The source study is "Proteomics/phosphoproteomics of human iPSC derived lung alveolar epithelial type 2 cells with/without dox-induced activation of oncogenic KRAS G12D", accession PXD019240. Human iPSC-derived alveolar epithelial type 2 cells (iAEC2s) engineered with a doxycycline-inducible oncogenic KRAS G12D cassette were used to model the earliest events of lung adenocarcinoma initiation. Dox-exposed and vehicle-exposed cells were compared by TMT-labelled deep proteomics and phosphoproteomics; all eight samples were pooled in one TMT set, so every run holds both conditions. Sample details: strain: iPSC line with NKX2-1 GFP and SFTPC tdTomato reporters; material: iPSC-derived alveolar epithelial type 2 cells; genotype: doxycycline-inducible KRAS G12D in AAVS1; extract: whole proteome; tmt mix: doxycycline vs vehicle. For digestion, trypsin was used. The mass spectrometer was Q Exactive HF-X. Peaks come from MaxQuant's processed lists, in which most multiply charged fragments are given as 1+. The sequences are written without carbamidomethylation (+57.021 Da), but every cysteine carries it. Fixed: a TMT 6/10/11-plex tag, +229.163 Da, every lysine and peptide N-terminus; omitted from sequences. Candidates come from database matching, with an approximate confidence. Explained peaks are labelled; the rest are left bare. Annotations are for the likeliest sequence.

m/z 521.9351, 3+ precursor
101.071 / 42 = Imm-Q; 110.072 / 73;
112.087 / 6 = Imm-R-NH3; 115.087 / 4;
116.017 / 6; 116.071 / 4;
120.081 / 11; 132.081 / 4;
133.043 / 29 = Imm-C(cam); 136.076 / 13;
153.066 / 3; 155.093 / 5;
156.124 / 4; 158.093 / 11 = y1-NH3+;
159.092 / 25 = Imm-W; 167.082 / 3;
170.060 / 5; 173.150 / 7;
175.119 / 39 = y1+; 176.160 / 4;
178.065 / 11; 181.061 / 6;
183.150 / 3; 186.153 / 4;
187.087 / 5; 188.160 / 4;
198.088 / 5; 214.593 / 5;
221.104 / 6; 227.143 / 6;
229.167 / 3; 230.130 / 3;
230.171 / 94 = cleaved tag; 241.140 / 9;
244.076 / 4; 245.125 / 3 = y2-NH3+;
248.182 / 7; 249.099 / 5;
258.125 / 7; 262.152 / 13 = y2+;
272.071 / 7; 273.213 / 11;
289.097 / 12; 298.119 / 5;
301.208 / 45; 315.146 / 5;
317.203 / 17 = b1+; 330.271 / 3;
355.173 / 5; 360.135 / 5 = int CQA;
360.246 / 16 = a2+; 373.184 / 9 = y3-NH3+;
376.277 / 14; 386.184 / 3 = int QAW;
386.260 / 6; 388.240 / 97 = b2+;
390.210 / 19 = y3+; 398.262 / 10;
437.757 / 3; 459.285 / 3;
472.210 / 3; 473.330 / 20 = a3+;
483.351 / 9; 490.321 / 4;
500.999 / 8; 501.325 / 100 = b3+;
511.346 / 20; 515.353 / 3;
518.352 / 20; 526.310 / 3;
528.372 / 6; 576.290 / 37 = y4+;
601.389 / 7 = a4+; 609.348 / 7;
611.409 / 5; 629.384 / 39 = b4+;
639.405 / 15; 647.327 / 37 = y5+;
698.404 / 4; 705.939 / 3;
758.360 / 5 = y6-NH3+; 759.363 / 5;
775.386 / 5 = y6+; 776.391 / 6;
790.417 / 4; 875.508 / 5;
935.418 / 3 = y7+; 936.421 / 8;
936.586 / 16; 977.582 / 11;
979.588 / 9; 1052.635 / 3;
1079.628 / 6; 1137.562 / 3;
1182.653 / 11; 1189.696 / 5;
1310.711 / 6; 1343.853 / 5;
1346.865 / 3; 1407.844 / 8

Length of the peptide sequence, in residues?
11 residues in total.

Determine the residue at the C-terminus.
Arginine, i.e. R.

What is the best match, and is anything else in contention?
{"SALQCQAWQSR": 0.99}